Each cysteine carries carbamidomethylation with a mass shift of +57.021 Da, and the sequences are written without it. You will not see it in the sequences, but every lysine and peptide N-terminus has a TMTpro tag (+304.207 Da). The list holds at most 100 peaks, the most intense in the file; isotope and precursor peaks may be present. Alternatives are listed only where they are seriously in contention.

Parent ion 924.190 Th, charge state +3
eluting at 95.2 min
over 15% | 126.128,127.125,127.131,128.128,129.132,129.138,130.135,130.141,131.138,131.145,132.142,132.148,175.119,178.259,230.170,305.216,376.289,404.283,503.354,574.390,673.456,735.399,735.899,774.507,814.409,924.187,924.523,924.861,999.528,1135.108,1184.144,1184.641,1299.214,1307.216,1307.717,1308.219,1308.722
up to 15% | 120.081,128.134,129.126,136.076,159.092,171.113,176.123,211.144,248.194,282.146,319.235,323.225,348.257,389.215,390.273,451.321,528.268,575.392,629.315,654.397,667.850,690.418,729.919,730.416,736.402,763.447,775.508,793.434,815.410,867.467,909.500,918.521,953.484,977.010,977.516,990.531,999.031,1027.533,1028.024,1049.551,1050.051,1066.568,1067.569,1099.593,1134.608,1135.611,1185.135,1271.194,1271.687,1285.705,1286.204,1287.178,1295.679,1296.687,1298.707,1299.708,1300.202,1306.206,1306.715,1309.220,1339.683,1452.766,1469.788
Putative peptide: VVAVTPTTLDLSWLRPQAEVDR
Match confidence: probable
Alternatives: none in contention
Elemental formula: C118[13C]7H205N31[15N]2O37
Calculated mass: 2769.5350 Da
Backbone bonds with an ion: 9 of 21
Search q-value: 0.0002
Measured neutral mass: 2769.548 Da
Order taken from the database: P6-D10, L11-R15, P16-E19, V20-D21
Annotated peaks: reporter (126.128), reporter (127.125), reporter (127.131), reporter (128.128), reporter (128.134), reporter (129.126), reporter (129.132), reporter (129.138), reporter (130.135), reporter (130.141), reporter (131.138), reporter (131.145), reporter (132.142), reporter (132.148), imm(W) (159.092), int. VA (171.113), y1 (175.119), y1+i (176.123), intact tag (305.216), a1 (376.289), y3 (389.215), b1 (404.283), b2 (503.354), int. PTTLD (528.268), b3 (574.390), b3+i (575.392), b4 (673.456), y12^2 (735.399), y12^2+i (735.899), y12^2+2i (736.402), b5 (774.507), b5+i (775.508), y7 (814.409), y7+i (815.410), p-NH3^3 (918.521), p^3 (924.187), p^3+i (924.523), p^3+2i (924.861), y8-NH3 (953.484), y17-NH3^2 (990.531), y17^2 (999.031), y17^2+i (999.528), y18^2 (1049.551), y18^2+i (1050.051), y9-NH3 (1066.568), y9-NH3+i (1067.569), y20^2 (1134.608), y20^2+i (1135.108), y20^2+2i (1135.611), y21^2 (1184.144), y21^2+i (1184.641), y21^2+2i (1185.135), b21^2 (1298.707), b21^2+i (1299.214), b21^2+2i (1299.708), b21^2+3i (1300.202), y11-NH3 (1339.683), y12-NH3 (1452.766), y12 (1469.788)

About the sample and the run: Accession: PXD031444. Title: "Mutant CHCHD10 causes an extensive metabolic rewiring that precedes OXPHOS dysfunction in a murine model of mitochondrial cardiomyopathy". The origin of the sample is Mus musculus. Sample conditions: material: heart. The proteins were cleaved with trypsin. Fragmentation: HCD; instrument: Orbitrap Fusion Lumos.